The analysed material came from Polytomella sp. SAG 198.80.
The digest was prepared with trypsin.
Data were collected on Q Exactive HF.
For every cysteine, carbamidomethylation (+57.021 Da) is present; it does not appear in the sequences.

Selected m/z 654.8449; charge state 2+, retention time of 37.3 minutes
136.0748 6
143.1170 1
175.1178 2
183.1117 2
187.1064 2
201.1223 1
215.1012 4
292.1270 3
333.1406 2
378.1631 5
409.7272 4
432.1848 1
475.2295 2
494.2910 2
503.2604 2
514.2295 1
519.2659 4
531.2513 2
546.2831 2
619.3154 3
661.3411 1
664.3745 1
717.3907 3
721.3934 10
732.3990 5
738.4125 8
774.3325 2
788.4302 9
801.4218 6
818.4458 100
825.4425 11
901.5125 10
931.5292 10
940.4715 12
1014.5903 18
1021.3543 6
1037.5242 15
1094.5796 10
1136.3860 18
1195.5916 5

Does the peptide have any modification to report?
No, none.

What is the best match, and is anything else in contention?
DVYLPGYNVIR
Match confidence: firm, 99%

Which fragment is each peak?
y1 175.1178, y5 664.3745, y6 721.3934, y7 818.4458, y7^2+ 409.7272, y8 931.5292, b2 215.1012, b3 378.1631, y7-NH3 801.4218, a2 187.1064, PGYN internal 432.1848, PGYNV internal 531.2513, imm Y 136.0748